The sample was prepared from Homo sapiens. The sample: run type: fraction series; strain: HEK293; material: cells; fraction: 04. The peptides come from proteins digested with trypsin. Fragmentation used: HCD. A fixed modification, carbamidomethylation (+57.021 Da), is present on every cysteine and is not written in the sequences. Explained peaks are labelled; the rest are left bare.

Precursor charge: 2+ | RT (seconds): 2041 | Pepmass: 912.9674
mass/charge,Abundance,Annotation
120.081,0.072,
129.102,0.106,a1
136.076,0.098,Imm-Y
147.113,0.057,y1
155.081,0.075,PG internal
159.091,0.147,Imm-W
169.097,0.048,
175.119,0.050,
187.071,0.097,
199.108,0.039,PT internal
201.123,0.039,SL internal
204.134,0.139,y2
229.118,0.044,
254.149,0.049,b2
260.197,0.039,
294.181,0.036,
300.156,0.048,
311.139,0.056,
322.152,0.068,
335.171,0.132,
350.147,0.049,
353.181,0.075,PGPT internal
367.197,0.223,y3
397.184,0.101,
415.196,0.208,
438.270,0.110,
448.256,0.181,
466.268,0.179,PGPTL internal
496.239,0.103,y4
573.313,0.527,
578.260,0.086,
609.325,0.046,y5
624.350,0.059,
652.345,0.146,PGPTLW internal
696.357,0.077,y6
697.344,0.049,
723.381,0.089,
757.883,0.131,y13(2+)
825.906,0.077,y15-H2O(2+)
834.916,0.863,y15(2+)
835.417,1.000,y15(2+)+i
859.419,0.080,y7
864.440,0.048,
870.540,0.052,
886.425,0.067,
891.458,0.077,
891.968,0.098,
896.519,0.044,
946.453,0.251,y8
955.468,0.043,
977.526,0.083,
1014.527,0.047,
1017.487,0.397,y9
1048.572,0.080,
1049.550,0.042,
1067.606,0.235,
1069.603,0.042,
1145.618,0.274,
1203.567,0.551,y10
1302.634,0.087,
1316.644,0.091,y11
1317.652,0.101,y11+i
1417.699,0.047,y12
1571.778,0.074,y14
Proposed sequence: (+43.01)-LPGPTLWASYSLEYGK
Confidence: almost certain
Not ruled out: nothing close
Mods: carbamylation on the N-terminus | Calculated monoisotopic mass: 1823.9094 Da | Precursor mass error: +5.9 ppm | Protein match: Adenine phosphoribosyltransferase (APRT, P07741) | Location: 92-107